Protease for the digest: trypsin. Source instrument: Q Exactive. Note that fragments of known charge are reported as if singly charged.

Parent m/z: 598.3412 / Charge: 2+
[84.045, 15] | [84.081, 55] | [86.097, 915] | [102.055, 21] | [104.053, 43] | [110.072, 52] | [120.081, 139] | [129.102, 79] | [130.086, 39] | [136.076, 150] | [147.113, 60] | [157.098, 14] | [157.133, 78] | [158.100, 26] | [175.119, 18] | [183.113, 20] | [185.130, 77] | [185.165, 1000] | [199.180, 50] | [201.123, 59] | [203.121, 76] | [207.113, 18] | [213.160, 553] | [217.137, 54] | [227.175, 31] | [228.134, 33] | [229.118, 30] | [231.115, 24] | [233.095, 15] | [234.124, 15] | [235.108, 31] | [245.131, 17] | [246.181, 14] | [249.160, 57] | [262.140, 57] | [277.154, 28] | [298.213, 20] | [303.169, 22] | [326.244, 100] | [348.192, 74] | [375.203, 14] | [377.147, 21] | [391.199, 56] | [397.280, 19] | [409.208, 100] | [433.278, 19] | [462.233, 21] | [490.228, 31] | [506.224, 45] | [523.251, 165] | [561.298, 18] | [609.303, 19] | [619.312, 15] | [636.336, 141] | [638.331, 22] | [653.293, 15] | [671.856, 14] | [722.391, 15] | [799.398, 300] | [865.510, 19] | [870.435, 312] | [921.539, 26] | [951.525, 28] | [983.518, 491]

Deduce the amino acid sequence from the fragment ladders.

The precursor is at m/z 598.3412, its charge is 2+, and its neutral mass is 1194.668 Da.

Take water plus a proton (19.018) as the start and read the y series from the C-terminus:
y1 147.113: +128.095 = K
y2 262.140: +115.027 = D
y3 409.208: +147.068 = F
y4 523.251: +114.043 = N
y5 636.336: +113.085 = L/I
y6 799.398: +163.062 = Y
y7 870.435: +71.037 = A
y8 983.518: +113.083 = L/I
From the last y ion to the intact peptide (MH+): 212.16 = a gap consistent with L/I + V

Here is the b series, read from the N-terminus and starting from a proton (1.007):
b2 213.160: +212.153 = a gap consistent with L/I + V
b3 326.244: +113.084 = L/I
b4 397.280: +71.036 = A

So far the sequence reads (212.153 Da)LAYLNFDK, with masses in place of the unread parts. L stands for leucine or isoleucine, which have the same mass.

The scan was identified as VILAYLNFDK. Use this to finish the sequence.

- VI: calculated 212.152, observed 212.153
Whole peptide: calculated 1194.665 Da, measured 1194.668.

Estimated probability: 99%
Peak annotations: a2 = 185.165 | Imm-L/I = 86.097 | b2 = 213.160 | y8 = 983.518 | y7 = 870.435 | y6 = 799.398 | y4 = 523.251 | Imm-Y = 136.076 | y5 = 636.336 | Imm-F = 120.081 | b3 = 326.244 | y3 = 409.208 | y1-H2O = 129.102 | int LA-CO = 157.133 | int LA = 185.130 | int LAY = 348.192 | y1 = 147.113 | int YL-CO = 249.160 | y2 = 262.140 | y3-H2O = 391.199 | Imm-K-NH3 = 84.081 | int IL-CO = 199.180 | y4-NH3 = 506.224 | y1-NH3 = 130.086 | int LN = 228.134 | int IL = 227.175 | int AY = 235.108 | int LNFD = 490.228 | int YL = 277.154 | int NFD = 377.147 | int AYLN = 462.233 | int ILA = 298.213 | b4 = 397.280 | int AY-CO = 207.113 | y5-NH3 = 619.312 | int LNF = 375.203